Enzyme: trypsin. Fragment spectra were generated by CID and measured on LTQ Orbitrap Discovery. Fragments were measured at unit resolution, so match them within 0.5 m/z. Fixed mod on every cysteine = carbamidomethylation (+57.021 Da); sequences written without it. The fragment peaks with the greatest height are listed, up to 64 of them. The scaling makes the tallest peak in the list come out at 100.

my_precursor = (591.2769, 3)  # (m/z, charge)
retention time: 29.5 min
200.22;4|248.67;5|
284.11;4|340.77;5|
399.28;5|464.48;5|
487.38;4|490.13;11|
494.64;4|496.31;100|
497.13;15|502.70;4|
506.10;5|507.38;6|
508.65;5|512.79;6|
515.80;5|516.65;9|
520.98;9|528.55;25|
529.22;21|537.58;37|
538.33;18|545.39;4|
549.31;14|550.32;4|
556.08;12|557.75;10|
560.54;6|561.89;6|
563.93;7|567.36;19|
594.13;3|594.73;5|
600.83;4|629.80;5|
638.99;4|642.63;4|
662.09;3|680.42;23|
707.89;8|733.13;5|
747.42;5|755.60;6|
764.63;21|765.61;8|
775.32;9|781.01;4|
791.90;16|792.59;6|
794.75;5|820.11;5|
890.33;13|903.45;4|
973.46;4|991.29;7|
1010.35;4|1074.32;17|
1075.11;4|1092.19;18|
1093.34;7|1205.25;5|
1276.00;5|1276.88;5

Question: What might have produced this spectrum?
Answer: (+42.01)-M(+15.99)DQRGEDTTLAPHSR
Confidence: 99%

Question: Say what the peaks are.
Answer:
200.22: y3^2
248.67: y4^2
340.77: y6^2
399.28: y3
490.13: y13^3 or y9-18^2
496.31: y4
497.13: y4 13C
528.55: y14^3
537.58: b9-18^2
549.31: y5-18
563.93: y10^2
567.36: y5
629.80: b11-18^2
638.99: b11^2
680.42: y6
775.32: b6
791.90: y14^2
890.33: b7
991.29: b8

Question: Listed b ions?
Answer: b6, b7, b8 and b11.

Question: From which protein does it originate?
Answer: Perilipin-5 (Plin5, Q8BVZ1), residues 1 to 15.

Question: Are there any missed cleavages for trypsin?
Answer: 1, located after R4.

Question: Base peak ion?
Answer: m/z 496.31, ion y4, the last 4 residues (PHSR), charge 1+.